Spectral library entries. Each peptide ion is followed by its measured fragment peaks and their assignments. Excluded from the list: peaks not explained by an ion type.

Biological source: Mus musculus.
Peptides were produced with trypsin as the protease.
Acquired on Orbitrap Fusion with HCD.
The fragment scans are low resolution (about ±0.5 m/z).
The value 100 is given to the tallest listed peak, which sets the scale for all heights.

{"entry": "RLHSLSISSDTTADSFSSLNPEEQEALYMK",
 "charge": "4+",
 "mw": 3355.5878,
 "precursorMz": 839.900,
 "mzs": [1351.63,1238.54,1237.63,1219.49,1060.82,994.71,903.60,786.49,743.01,625.42,599.51,441.19,278.08,147.07,136.05,129.08],
 "intensities": [35,60,100,27,67,71,55,65,96,38,56,40,41,36,77,54],
 "ann": ["y11","y10 isotope","y10","y10-H2O","b20^2","y17^2","b17^2","b15^2","b14^2","y5","b11^2","y3","y2","y1","Y immonium","a1 or y1-H2O"]}
How sure: secure

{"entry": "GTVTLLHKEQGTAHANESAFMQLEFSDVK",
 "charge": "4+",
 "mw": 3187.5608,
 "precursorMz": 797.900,
 "mzs": [1176.75,1112.61,1105.91,1096.57,1047.18,973.58,965.47,964.68,838.35,837.46,830.16,766.08,724.29,596.61,595.33,448.16,361.22,246.09,240.06,147.15,129.10],
 "intensities": [17,31,15,34,100,76,37,32,26,40,32,30,21,31,27,16,9,15,17,20,27],
 "ann": ["b22^2","b21^2","y20^2","y9","b20^2","b19^2","y8","b19-H2O^2","y7 isotope","y7","b16^2","y13^2","y6","b17^3","y5","y4","y3","y2","b3-H2O","y1","y1-H2O"]}
How sure: secure